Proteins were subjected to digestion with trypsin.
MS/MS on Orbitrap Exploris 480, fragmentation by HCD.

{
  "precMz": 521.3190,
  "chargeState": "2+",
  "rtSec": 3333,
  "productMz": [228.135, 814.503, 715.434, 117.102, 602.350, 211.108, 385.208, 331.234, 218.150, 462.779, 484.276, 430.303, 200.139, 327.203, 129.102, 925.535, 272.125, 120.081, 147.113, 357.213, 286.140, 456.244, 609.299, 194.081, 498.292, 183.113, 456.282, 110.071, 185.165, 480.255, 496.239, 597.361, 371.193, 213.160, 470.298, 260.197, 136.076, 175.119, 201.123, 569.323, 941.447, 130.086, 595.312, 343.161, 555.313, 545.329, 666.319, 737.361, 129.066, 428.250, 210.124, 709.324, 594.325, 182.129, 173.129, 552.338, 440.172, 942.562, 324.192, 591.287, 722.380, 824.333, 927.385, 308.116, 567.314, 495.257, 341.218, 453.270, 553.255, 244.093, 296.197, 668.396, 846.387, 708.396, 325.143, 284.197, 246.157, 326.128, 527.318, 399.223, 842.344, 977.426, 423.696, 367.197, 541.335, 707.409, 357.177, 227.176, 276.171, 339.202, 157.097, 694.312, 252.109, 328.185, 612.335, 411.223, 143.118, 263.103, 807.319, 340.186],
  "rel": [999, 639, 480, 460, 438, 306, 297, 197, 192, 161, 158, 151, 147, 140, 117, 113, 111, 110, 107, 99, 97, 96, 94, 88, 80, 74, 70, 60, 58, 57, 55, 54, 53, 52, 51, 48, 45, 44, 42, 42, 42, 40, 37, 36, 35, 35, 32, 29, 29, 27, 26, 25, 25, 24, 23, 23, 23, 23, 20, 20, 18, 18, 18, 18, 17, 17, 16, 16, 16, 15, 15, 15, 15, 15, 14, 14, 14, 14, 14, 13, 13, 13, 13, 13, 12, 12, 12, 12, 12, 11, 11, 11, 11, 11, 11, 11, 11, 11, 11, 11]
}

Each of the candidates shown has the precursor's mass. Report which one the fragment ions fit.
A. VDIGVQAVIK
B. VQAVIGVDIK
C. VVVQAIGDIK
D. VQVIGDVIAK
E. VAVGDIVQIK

Candidate D.

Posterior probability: 0.99
Marked peaks: 147.113 is y1, 218.150 is y2, 331.234 is y3, 430.303 is y4, 545.329 is y5, 602.350 is y6, 715.434 is y7, 814.503 is y8, 942.562 is y9, 228.135 is b2, 327.203 is b3, 612.335 is b6, 129.102 is y1-H2O, 130.086 is y1-NH3, 201.123 is y2-NH3, 527.318 is y5-H2O, 925.535 is y9-NH3, 462.779 is y9-H2O^2, 210.124 is b2-H2O, 211.108 is b2-NH3, 594.325 is b6-H2O, 595.312 is b6-NH3, 200.139 is a2, 185.165 is int VI-CO, 213.160 is int VI, 272.125 is int GDV, 284.197 is int VIA, 286.140 is int IGD, 328.185 is int DVI, 341.218 is int QVI, 385.208 is int VIGD, 399.223 is int DVIA
Probable co-eluting peptide: GADILLMHNAGEYR, charge 3, m/z 520.59; its peaks: 129.066 is b2, 175.119 is y1, 244.093 is b3, 357.177 is b4, 709.324 is y6, 846.387 is y7, 977.426 is y8